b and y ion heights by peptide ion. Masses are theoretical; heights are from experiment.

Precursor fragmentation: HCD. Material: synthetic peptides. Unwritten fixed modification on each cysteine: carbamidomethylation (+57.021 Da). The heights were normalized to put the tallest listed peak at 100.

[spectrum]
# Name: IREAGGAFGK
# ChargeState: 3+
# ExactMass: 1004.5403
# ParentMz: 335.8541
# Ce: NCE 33
| m/z | intensidade | atribuição |
| :-: | :-: | :-: |
| 147.113 | 30.00 | y1 |
| 176.105 | 5.00 | y3^2 |
| 200.121 | 5.00 | b3^2 |
| 204.134 | 100.00 | y2 |
| 211.624 | 3.00 | y4^2 |
| 270.192 | 23.00 | b2 |
| 351.203 | 64.99 | y3 |
| 399.235 | 36.01 | b3 |
| 422.240 | 13.00 | y4 |
| 446.735 | 5.00 | y9^2 |
| 470.272 | 8.00 | b4 |
| 479.261 | 13.00 | y5 |
| 527.294 | 16.00 | b5 |
| 536.283 | 12.00 | y6 |
| 584.315 | 40.99 | b6 |
| 655.352 | 7.00 | b7 |

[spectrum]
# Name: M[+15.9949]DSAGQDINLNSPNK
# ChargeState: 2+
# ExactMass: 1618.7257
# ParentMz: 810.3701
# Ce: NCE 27
| m/z | intensidade | atribuição |
| :-: | :-: | :-: |
| 147.113 | 5.00 | y1 |
| 261.156 | 7.00 | y2 |
| 263.070 | 96.00 | b2 |
| 350.102 | 45.00 | b3 |
| 358.208 | 66.99 | y3 |
| 421.139 | 25.00 | b4 |
| 445.241 | 56.01 | y4 |
| 478.160 | 12.00 | b5 |
| 559.283 | 43.99 | y5 |
| 571.794 | 3.00 | y10^2 |
| 600.304 | 3.00 | y11^2 |
| 606.219 | 18.99 | b6 |
| 635.823 | 3.00 | y12^2 |
| 672.367 | 28.00 | y6 |
| 679.339 | 11.00 | y13^2 |
| 721.246 | 20.00 | b7 |
| 786.410 | 81.01 | y7 |
| 834.330 | 14.00 | b8 |
| 899.495 | 34.01 | y8 |
| 948.373 | 6.00 | b9 |
| 1014.521 | 68.99 | y9 |
| 1061.457 | 11.00 | b10 |
| 1142.580 | 24.00 | y10 |
| 1175.500 | 7.00 | b11 |
| 1199.601 | 100.00 | y11 |
| 1262.532 | 10.00 | b12 |
| 1270.639 | 42.99 | y12 |
| 1357.671 | 30.00 | y13 |
| 1472.698 | 6.00 | y14 |

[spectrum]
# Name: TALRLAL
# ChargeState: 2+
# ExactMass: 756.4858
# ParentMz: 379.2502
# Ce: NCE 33
| m/z | intensidade | atribuição |
| :-: | :-: | :-: |
| 132.102 | 13.00 | y1 |
| 173.092 | 18.99 | b2 |
| 203.139 | 4.00 | y2 |
| 221.642 | 3.00 | b4^2 |
| 316.223 | 1.00 | y3 |
| 442.277 | 16.00 | b4 |
| 472.324 | 28.00 | y4 |
| 555.361 | 7.00 | b5 |
| 585.408 | 100.00 | y5 |
| 626.398 | 11.00 | b6 |
| 656.445 | 52.00 | y6 |

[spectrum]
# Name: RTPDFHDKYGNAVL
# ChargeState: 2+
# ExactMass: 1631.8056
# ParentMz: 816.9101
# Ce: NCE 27
| m/z | intensidade | atribuição |
| :-: | :-: | :-: |
| 231.170 | 2.00 | y2 |
| 258.156 | 4.00 | b2 |
| 470.236 | 17.00 | b4 |
| 499.246 | 3.00 | b8^2 |
| 580.778 | 4.00 | b9^2 |
| 609.289 | 3.00 | b10^2 |
| 617.304 | 4.00 | b5 |
| 636.335 | 3.00 | y6 |
| 666.310 | 11.00 | b11^2 |
| 688.336 | 5.00 | y12^2 |
| 701.829 | 47.00 | b12^2 |
| 751.363 | 100.00 | b13^2 |
| 754.363 | 10.00 | b6 |
| 764.430 | 6.00 | y7 |
| 869.390 | 17.00 | b7 |
| 879.457 | 4.00 | y8 |
| 997.485 | 9.00 | b8 |
| 1160.548 | 5.00 | b9 |
| 1163.584 | 5.00 | y10 |
| 1375.664 | 2.00 | y12 |